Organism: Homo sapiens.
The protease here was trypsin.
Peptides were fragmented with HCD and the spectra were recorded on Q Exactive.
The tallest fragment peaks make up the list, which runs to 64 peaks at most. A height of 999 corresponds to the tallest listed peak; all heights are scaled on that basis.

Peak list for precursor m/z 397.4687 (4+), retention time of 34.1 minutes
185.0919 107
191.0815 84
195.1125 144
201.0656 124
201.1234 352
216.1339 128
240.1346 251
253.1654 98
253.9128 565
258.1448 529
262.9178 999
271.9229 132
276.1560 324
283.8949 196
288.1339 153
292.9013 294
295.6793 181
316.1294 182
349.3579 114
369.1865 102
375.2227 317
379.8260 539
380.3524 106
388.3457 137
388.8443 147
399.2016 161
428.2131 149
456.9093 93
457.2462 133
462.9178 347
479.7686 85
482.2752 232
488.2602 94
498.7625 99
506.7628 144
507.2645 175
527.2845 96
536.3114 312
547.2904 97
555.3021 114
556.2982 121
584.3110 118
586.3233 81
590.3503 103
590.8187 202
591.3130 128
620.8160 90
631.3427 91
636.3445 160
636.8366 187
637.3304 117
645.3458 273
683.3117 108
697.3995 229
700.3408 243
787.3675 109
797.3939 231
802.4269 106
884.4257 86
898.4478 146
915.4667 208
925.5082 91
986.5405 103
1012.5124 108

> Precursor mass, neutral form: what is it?
Multiplying (m/z − 1.00728) by 4 gives a neutral mass of 1585.846 Da.

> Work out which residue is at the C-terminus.
Lysine [K].

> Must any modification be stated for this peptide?
Yes. Reportable: dioxidation on W4.

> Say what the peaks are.
y_2 +EK (276.16); y_3 +V (375.22); y_5 +SK (590.35); y_5++ (295.68); y_7 +PD (802.43); y_8++ +R (479.77); y_9++ +I (536.31); y_10++ +W[Dioxidation] (645.35); y_11+++ +P (462.92); b_2 +LS (201.12); y_2-H2O (258.14); y_10-H2O++ (636.34); y_10-NH3++ (636.84); internal-RPD (369.19); internal-PDSK (428.21); internal-IRPD (482.28); internal-W[Dioxidation]IR (488.26); internal-PDSKV (527.28); internal-PW[Dioxidation]IRPD (797.39)

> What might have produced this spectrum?
LSPW[Dioxidation]IRPDSKVEK, probability 0.90

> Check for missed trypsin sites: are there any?
1 left uncut: after K10.

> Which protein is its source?
Protein arginine N-methyltransferase 5 (PRMT5, O14744), residues 86 to 98.